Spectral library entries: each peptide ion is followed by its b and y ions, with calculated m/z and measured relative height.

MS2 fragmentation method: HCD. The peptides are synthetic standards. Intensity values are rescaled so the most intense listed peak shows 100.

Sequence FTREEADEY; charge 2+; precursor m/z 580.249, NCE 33
182.081  51 = y1, 249.123  3 = b2, 311.124  1 = y2, 332.158  1 = b5^2+, 367.677  1 = b6^2+
405.224  5 = b3, 425.190  4 = b7^2+, 489.712  1 = b8^2+, 534.267  4 = b4, 663.310  23 = b5
734.347  17 = b6, 849.374  100 = b7, 911.374  4 = y7, 978.416  40 = b8, 1012.422  3 = y8

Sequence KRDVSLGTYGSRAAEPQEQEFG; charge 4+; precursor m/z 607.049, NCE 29
223.108  28 = y2, 285.203  1 = b2, 400.230  3 = b3, 429.246  2 = b8^2+, 464.585  2 = b13^3+
488.264  6 = b14^3+, 510.777  3 = b9^2+, 531.278  19 = b15^3+, 563.629  6 = b16^3+, 586.331  2 = b5
606.315  5 = b17^3+, 649.329  5 = b18^3+, 660.855  3 = b12^2+, 696.373  3 = b13^2+, 699.415  3 = b6
731.892  12 = b14^2+, 735.029  7 = b20^3+, 756.436  2 = b7, 796.413  100 = b15^2+, 844.939  7 = b16^2+
908.969  27 = b17^2+, 973.490  22 = b18^2+, 1037.519  4 = b19^2+

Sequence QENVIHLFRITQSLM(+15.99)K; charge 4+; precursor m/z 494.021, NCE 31
147.113  42 = y1, 258.108  3 = b2, 294.148  21 = y2, 372.151  3 = b3, 407.232  5 = y3
463.927  81 = y11^3+, 471.220  6 = b4, 496.781  4 = y8^2+, 501.622  33 = y12^3+, 534.645  14 = y13^3+
570.316  38 = y9^2+, 572.659  17 = y14^3+, 584.304  5 = b5, 609.658  20 = b15^3+, 626.858  100 = y10^2+
695.387  88 = y11^2+, 723.371  12 = y6, 751.929  41 = y12^2+

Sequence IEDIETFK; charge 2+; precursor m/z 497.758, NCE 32
147.113  10 = y1, 243.134  37 = b2, 294.181  23 = y2, 319.181  1 = y5^2+, 358.161  19 = b3
395.229  30 = y3, 471.245  1 = b4, 524.271  19 = y4, 637.356  24 = y5, 701.335  1 = b6
752.383  100 = y6, 881.425  88 = y7

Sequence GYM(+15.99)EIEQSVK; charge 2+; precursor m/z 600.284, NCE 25
147.113  12 = y1, 221.092  18 = b2, 246.181  5 = y2, 333.213  14 = y3, 352.203  1 = y6^2+
368.127  18 = b3, 461.272  13 = y4, 490.242  100 = y8^2+, 497.170  17 = b4, 571.774  10 = y9^2+
590.314  47 = y5, 610.254  9 = b5, 703.398  33 = y6, 739.297  4 = b6, 832.441  58 = y7
867.355  3 = b7, 954.387  1 = b8, 979.477  39 = y8, 1053.456  1 = b9

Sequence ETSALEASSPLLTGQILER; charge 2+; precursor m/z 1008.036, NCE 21
175.119  13 = y1, 304.162  10 = y2, 389.167  8 = b4, 417.246  18 = y3, 502.251  18 = b5
530.330  8 = y4, 631.293  24 = b6, 658.388  2 = y5, 702.330  27 = b7, 715.410  24 = y6
757.415  3 = y14^2+, 789.362  19 = b8, 813.957  5 = y15^2+, 816.457  36 = y7, 849.475  2 = y16^2+
876.395  26 = b9, 892.991  5 = y17^2+, 929.541  16 = y8, 1042.625  2 = y9, 1086.531  6 = b11
1139.678  100 = y10, 1199.615  9 = b12, 1226.710  41 = y11, 1300.663  6 = b13, 1313.742  44 = y12
1384.779  31 = y13, 1485.743  3 = b15, 1513.822  24 = y14, 1598.827  5 = b16, 1626.906  3 = y15
1711.911  3 = b17

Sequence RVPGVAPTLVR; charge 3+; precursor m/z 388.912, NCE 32
175.119  31 = y1, 256.177  10 = b2, 274.187  10 = y2, 290.682  1 = b6^2+, 293.190  37 = y5^2+
387.271  27 = y3, 410.251  92 = b4, 446.274  1 = b9^2+, 488.319  60 = y4, 509.319  100 = b5
580.357  28 = b6, 585.372  99 = y5, 656.409  10 = y6

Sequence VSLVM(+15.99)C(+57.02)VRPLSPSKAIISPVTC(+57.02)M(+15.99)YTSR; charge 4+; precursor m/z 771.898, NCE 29
175.119  25 = y1, 187.108  65 = b2, 262.151  14 = y2, 300.192  31 = b3, 363.199  20 = y3
399.260  19 = b4, 417.168  28 = y6^2+, 467.691  49 = y7^2+, 481.252  22 = b8^2+, 526.262  29 = y4
565.752  78 = y9^2+, 673.297  37 = y5, 684.716  14 = b19^3+, 706.326  17 = b6, 717.739  13 = b20^3+
721.878  13 = b13^2+, 805.395  17 = b7, 833.328  47 = y6, 877.986  19 = b16^2+, 896.111  44 = y23^3+
934.376  100 = y7, 966.828  25 = y25^3+, 995.839  45 = y26^3+, 1130.497  91 = y9, 1217.529  64 = y10
1330.613  44 = y11, 1443.697  15 = y12